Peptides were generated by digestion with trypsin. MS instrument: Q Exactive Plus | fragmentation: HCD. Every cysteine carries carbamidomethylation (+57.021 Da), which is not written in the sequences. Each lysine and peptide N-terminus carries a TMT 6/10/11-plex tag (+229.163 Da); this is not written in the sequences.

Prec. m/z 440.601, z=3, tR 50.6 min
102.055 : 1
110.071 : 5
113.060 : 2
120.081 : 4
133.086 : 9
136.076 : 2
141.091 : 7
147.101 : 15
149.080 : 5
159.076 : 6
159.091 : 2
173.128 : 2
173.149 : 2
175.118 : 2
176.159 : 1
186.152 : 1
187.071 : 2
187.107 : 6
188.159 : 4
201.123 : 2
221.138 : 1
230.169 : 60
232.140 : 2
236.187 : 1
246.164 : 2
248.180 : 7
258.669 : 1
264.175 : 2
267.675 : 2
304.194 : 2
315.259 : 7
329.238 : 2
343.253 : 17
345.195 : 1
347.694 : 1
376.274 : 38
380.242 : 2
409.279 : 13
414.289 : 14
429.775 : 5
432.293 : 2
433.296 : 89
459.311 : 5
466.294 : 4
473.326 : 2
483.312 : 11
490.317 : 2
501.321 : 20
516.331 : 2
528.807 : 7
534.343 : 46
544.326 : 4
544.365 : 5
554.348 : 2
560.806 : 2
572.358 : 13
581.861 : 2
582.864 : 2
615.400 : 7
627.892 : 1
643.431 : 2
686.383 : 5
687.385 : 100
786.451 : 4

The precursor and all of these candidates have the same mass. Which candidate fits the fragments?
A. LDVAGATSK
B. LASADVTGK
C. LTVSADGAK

LASADVTGK (B). Matches among the b and y ions: 2 for A, 10 for B and 2 for C.

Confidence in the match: almost certain
Peak annotations:
| m/z | ion |
|---|---|
| 159.076 | AS internal |
| 173.128 | VT-CO internal |
| 187.071 | AD internal |
| 201.123 | VT internal |
| 230.169 | intact tag |
| 258.669 | y3-H2O 2+ |
| 267.675 | y3 2+ |
| 315.259 | a1 |
| 343.253 | b1 |
| 376.274 | y1 |
| 414.289 | b2 |
| 433.296 | y2 |
| 473.326 | a3 |
| 483.312 | b3-H2O |
| 501.321 | b3 |
| 516.331 | y3-H2O |
| 534.343 | y3 |
| 544.365 | a4 |
| 554.348 | b4-H2O |
| 572.358 | b4 |
| 615.400 | y4-H2O |
| 687.385 | b5 |
| 786.451 | b6 |